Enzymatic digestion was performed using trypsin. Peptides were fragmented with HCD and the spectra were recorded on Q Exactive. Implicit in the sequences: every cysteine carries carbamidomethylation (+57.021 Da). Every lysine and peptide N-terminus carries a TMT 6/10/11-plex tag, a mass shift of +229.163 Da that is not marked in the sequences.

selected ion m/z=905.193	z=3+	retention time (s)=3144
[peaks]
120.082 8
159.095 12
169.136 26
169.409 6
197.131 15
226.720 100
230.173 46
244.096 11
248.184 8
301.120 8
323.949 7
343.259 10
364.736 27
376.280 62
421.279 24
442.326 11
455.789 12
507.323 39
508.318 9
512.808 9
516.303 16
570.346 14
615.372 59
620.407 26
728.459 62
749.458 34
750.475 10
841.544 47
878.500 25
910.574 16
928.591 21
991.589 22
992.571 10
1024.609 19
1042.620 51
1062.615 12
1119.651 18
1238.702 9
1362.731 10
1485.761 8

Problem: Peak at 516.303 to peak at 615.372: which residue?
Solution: With a residue mass of 99.068, valine (V) matches the gap of 99.069.

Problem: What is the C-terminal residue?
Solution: Lysine (K).

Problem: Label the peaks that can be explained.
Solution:
ion	m/z
y1	376.280
y2	507.323
y3	620.407
y4	749.458
y5	878.500
y6	991.589
y7	1062.615
y8	1119.651
y10	1362.731
b3	516.303
b4	615.372
b5	728.459
b6	841.544
b8	1042.620
b7-18	910.574
b8-18	1024.609
internal PV-28	169.136
internal PV	197.131
internal NE	244.096
internal NEG	301.120
tag ion	230.173
y2 M+1	508.318

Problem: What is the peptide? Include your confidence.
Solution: ASQVILSNPVLNEGALEELMK (confidence 0.99)

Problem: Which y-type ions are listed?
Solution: y1, y2, y3, y4, y5, y6, y7, y8 and y10.